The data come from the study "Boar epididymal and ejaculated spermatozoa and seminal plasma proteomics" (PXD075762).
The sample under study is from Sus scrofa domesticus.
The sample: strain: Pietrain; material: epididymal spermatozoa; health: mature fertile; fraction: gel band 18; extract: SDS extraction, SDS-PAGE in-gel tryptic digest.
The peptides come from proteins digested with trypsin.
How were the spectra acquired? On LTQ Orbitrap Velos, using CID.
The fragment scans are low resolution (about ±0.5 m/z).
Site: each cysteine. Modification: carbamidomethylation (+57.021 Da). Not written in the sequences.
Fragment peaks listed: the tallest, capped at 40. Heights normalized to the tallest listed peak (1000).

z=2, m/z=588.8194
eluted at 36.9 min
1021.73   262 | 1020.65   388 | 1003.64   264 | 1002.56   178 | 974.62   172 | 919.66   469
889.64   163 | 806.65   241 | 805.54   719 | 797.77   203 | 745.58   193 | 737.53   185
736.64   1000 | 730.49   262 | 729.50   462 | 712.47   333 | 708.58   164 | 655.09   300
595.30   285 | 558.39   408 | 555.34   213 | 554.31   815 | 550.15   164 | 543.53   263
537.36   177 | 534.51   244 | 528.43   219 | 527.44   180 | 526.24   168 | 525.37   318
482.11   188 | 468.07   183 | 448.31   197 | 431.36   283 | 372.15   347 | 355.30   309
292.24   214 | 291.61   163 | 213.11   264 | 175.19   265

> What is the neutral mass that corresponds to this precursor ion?
Result 1175.624 Da; calc: (m/z − 1.00728) × 2.

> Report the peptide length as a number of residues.
It has 9 residues.

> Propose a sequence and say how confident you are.
RTNPIFCIR
Confidence: near certain, 99%
Close rivals: nothing close

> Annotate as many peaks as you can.
ion	m/z
y1	175.19
b3	372.15
y3-NH3	431.36
y3	448.31
y4	595.30
y5	708.58
b6-NH3	712.47
b6	729.50
b6 iso1	730.49
y6	805.54
y6 iso1	806.65
b7	889.64
y7	919.66
a8	974.62
b8	1002.56
y8-NH3	1003.64
y8	1020.65
y8 iso1	1021.73

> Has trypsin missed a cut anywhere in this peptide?
Missed after R1; count 1.